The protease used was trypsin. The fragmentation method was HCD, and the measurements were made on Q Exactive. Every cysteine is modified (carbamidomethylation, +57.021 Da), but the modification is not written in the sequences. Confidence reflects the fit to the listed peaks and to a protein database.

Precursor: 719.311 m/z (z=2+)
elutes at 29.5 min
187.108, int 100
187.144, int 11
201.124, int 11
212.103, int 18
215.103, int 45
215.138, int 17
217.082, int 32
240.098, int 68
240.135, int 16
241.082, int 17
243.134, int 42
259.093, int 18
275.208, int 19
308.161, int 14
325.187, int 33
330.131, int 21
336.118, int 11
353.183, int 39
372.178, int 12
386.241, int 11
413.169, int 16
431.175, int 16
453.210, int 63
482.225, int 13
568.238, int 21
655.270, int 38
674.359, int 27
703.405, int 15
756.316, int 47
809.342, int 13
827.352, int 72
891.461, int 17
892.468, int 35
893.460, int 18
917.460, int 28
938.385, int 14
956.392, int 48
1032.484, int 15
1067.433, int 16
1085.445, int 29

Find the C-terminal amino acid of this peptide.
The residue is arginine (R).

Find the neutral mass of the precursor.
Neutral mass: 1436.607 Da; formula: (m/z − 1.00728) × 2.

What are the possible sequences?
(pyro)-QQIEEATSDYDR
Confidence: 99%

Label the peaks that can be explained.
212.10: a2 | 215.14: int(IE-28) | 240.10: b2 | 241.08: int(EE-18) | 243.13: int(IE) | 259.09: int(EE) | 325.19: a3 | 353.18: b3 | 372.18: int(IEE) | 453.21: y3 | 482.23: b4 | 568.24: y4 | 655.27: y5 | 756.32: y6 | 809.34: y7-18 | 827.35: y7 | 938.39: y8-18 | 956.39: y8 | 1067.43: y9-18 | 1085.45: y9
Probably mixed in: DVDTLGMADIEKK, charge 2, m/z 717.86; its peaks: 215.10: b2 | 275.21: y2 | 330.13: b3 | 431.18: b4 | 703.41: y6 | 891.46: y8